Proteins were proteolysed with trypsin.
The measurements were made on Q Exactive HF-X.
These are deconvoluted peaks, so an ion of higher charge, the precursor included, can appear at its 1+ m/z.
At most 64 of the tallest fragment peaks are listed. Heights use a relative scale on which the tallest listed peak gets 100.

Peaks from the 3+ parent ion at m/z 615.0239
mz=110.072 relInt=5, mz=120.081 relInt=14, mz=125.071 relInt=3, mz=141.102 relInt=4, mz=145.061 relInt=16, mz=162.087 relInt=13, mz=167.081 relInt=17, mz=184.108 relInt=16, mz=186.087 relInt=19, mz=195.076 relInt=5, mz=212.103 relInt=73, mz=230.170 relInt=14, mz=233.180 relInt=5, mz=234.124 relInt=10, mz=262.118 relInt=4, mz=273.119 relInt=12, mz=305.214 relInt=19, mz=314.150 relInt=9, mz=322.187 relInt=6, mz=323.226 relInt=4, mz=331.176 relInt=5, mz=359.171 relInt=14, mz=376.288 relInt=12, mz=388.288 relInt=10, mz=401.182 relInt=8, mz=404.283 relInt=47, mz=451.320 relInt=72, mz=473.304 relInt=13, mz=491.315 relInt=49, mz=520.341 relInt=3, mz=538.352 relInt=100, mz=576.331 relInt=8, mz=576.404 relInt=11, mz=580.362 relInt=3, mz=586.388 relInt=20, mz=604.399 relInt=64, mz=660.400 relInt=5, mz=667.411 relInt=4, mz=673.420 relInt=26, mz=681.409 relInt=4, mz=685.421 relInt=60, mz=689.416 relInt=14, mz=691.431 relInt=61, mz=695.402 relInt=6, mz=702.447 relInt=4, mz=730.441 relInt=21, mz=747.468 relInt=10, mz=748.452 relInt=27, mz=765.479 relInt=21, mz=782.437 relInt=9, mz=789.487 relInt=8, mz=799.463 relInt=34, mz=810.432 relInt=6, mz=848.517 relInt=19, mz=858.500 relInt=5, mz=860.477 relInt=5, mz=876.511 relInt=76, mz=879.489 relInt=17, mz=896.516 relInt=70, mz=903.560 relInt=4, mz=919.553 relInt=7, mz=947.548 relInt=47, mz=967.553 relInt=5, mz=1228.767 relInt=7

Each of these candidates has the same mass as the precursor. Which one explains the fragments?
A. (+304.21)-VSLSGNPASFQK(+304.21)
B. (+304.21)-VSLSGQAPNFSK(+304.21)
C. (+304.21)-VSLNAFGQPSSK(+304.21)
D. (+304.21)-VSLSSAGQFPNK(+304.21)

Choice B ((+304.21)-VSLSGQAPNFSK(+304.21)). b and y ions matched: 6 for A, 13 for B, 6 for C and 5 for D.

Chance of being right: 99%
Fragment annotation:
451.320  y1
538.352  y2
685.421  y3
799.463  y4
896.516  y5
967.553  y6
404.283  b1
491.315  b2
604.399  b3
691.431  b4
748.452  b5
876.511  b6
947.548  b7
520.341  y2-H2O
667.411  y3-H2O
782.437  y4-NH3
879.489  y5-NH3
473.304  b2-H2O
586.388  b3-H2O
673.420  b4-H2O
730.441  b5-H2O
858.500  b6-H2O
376.288  a1
576.404  a3
848.517  a6
919.553  a7
145.061  internal-SG
184.108  internal-PN-CO
186.087  internal-GQ
212.103  internal-PN
234.124  internal-NF-CO
262.118  internal-NF
273.119  internal-SGQ
359.171  internal-PNF
120.081  F immonium
305.214  cleaved tag